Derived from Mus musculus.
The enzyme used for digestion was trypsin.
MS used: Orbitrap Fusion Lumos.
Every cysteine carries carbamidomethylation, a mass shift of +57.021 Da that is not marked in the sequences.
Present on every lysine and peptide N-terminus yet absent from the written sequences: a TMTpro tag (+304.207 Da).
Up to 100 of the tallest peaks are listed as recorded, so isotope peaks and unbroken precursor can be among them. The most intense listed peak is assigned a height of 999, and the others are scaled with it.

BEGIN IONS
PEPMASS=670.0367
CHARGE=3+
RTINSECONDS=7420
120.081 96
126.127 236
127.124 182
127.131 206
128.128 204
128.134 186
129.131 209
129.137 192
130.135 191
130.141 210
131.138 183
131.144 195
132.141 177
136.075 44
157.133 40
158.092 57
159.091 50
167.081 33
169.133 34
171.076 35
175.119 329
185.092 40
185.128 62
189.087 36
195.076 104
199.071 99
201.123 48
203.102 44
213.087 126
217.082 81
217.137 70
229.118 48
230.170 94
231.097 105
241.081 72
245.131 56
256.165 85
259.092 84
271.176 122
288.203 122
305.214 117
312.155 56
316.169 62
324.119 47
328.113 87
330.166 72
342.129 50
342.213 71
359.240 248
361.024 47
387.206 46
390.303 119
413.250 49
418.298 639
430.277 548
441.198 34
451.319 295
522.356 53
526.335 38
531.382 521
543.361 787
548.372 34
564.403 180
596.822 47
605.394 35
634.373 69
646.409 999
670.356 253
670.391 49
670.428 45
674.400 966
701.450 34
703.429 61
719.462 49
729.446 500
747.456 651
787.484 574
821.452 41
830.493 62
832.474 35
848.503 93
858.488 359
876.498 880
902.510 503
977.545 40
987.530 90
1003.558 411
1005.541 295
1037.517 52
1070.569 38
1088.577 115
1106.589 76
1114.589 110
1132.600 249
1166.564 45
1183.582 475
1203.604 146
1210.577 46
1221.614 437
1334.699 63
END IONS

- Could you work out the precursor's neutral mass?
  2007.088 Da, found by subtracting 1.00728 from the m/z and multiplying the difference by 3.

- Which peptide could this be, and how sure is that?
  LLDTEETDLMLAALR
Certainty: confident, 99%
Competing matches: n/a

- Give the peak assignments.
  b(3) = 646.409 | y(6) = 674.400 | b(5) = 876.498 | y(5) = 543.361 | b(4) = 747.456 | b(1) = 418.298 | y(7) = 787.484 | y(4) = 430.277 | b(2) = 531.382 | y(8) = 902.510 | b(4)-H2O = 729.446 | b(8) = 1221.614 | y(9) = 1003.558 | b(5)-H2O = 858.488 | y(1) = 175.119 | b(6) = 1005.541 | y(10) = 1132.600 | y(3) = 359.240 | reporter = 126.127 | reporter = 130.141 | reporter = 129.131 | reporter = 127.131 | reporter = 128.128 | reporter = 131.144 | reporter = 129.137 | reporter = 130.135 | reporter = 128.134 | reporter = 131.138 | reporter = 127.124 | reporter = 132.141 | b(8)-H2O = 1203.604 | internal TE-H2O = 213.087 | y(2) = 288.203 | y(2)-NH3 = 271.176 | a(1) = 390.303 | whole tag = 305.214 | b(7)-H2O = 1088.577 | y(10)-H2O = 1114.589 | internal TE = 231.097 | internal DT-H2O = 199.071 | a(5) = 848.503 | b(6)-H2O = 987.530 | internal LAA = 256.165 | internal EE = 259.092 | internal DT = 217.082 | b(7) = 1106.589 | internal EE-H2O = 241.081 | internal LDT = 330.166 | y(3)-NH3 = 342.213 | internal LM-CO = 217.137 | b(9) = 1334.699 | internal MLA = 316.169 | internal LA = 185.128 | y(1)-NH3 = 158.092 | internal LM = 245.131 | internal LDT-H2O = 312.155 | a(4) = 719.462 | y(4)-NH3 = 413.250 | internal LD = 229.118 | internal LD-CO = 201.123 | internal MLAA = 387.206 | internal TE-CO = 203.102 | internal LA-CO = 157.133 | a(6) = 977.545 | y(5)-NH3 = 526.335 | internal DT-CO = 189.087

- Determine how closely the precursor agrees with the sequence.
  Against the calculated m/z of 670.0367, the error is 0.0 ppm.

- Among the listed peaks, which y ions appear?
  y1, y2, y3, y4, y5, y6, y7, y8, y9 and y10.

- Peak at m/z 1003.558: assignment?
  It is y(9) at m/z 1003.558: the last 9 residues (TDLMLAALR), charge 1+.